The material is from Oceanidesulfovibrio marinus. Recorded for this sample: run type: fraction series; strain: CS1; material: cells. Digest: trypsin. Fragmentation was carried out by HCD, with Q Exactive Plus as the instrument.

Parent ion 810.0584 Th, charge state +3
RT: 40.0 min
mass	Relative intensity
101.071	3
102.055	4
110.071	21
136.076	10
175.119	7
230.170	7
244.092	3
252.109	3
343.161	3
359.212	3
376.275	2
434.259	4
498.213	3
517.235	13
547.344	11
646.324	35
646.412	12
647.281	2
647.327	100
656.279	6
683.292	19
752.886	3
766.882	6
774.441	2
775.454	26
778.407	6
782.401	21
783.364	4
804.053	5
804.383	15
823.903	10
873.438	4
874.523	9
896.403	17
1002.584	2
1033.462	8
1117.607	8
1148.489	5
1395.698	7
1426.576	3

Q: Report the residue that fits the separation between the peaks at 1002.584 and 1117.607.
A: Taking the difference yields 115.023, in agreement with aspartate (D), residue mass 115.027.

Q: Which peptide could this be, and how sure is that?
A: [TMT6plex]-GFLVEVQDYDHNVGQC[Carbamidomethyl]YR
Assignment confidence: very strong

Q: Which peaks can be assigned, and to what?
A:
mz,ion
175.119,y1
498.213,y3
683.292,y5
896.403,y7
1033.462,y8
517.235,y8^2
1148.489,y9
656.279,y10^2
1426.576,y11
434.259,b2
547.344,b3
646.412,b4
775.454,b5
874.523,b6
1002.584,b7
1117.607,b8
1395.698,b10
766.882,b11^2
823.903,b12^2
873.438,b13^2
647.281,y10-18^2
804.053,precursor-18^3
804.383,precursor-17^3
244.092,int(QD)
252.109,int(HN)
343.161,int(VQD)
101.071,imm. Q
102.055,imm. E
110.071,imm. H
136.076,imm. Y
230.170,intact tag